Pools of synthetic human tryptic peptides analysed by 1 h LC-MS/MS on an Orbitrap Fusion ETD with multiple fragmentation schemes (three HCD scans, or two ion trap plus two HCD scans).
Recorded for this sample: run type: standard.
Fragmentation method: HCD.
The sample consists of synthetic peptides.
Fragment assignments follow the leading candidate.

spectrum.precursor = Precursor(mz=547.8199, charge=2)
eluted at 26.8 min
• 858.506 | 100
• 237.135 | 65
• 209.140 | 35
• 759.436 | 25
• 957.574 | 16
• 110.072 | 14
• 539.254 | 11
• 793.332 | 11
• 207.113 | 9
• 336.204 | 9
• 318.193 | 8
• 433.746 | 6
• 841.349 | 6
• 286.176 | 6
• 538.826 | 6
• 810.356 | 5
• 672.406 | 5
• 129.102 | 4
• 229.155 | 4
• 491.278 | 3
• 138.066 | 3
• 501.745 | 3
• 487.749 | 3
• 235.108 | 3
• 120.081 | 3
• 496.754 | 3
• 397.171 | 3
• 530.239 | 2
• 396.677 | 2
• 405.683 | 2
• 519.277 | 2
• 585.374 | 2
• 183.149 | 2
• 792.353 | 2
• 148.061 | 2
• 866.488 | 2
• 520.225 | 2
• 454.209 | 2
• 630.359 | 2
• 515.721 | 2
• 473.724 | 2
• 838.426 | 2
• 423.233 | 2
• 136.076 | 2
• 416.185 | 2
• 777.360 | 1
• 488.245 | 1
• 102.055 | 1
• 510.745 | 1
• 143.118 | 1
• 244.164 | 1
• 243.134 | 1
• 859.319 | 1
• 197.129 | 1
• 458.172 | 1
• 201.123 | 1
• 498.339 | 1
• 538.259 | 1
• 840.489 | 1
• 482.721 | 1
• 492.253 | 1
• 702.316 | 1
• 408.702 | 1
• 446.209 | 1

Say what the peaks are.
- 229.16: y2 +PL
- 498.34: y4 +LR
- 585.37: y5 +S
- 672.41: y6 +S
- 759.44: y7 +S
- 858.51: y8 +V
- 957.57: y9 +V
- 237.14: b2 +HV
- 336.20: b3 +V
- 423.23: b4 +S
- 866.49: b8
- 433.75: b8 2+
- 840.49: y8-H2O
- 318.19: b3-H2O
- 492.25: b5-H2O
- 209.14: a2
- 201.12: int. SL
- 286.18: int. VVS
- 110.07: imm H

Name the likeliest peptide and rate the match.
HVVSSSLRPL (0.99)

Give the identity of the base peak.
m/z 858.506 is labelled y8, which refers to the last 8 residues (VSSSLRPL), charge 1+.

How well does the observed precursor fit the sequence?
Computed m/z 547.8195, giving +0.8 ppm error.

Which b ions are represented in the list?
b2, b3, b4 and b8.